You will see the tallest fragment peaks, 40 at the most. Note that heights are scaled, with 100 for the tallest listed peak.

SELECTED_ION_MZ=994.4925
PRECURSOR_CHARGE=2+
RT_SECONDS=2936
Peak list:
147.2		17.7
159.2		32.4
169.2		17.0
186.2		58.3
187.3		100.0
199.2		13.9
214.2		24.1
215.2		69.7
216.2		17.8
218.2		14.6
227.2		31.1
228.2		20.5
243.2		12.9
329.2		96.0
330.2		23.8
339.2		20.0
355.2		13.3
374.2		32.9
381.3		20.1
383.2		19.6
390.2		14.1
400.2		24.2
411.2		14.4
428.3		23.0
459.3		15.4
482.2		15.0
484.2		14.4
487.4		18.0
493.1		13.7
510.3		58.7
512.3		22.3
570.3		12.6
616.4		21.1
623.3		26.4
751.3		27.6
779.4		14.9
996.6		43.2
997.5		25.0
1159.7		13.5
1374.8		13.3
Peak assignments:
* 147.2 = y1
* 159.2 = imm(W)
* 187.3 = a2
* 215.2 = b2
* 218.2 = y2
* 329.2 = b3
* 381.3 = y3
* 400.2 = a4
* 411.2 = b4-17
* 428.3 = b4
* 510.3 = y4
* 623.3 = y5
* 996.6 = y8
* 997.5 = y8 isotope
* 1159.7 = y9
* 1374.8 = y11
Candidate: TINVWTNYPEFIEYAK - 99%
Elemental formula: C95H134N20O27 | Calculated mass: 1986.9727 Da | Intensity explained: 55% | Bonds covered: 11 of 15 | Protein: leucine--tRNA ligase (LOC552532, A0A7M7M194) | Protein's organism: Apis mellifera | Precursor neutral mass: 1986.970 Da | Order not fixed by the main ion series: T1-I2, T6-N7, P9-F11

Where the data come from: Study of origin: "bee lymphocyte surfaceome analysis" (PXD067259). The biological material was derived from Apis mellifera. Sample details: material: hemocytes; extract: cell-surface tryptic shaving peptides. Digestion of the proteins employed trypsin. Data were collected with HCD fragmentation on Orbitrap Exploris 240. Low-resolution MS/MS; allow 0.5 m/z on fragment masses.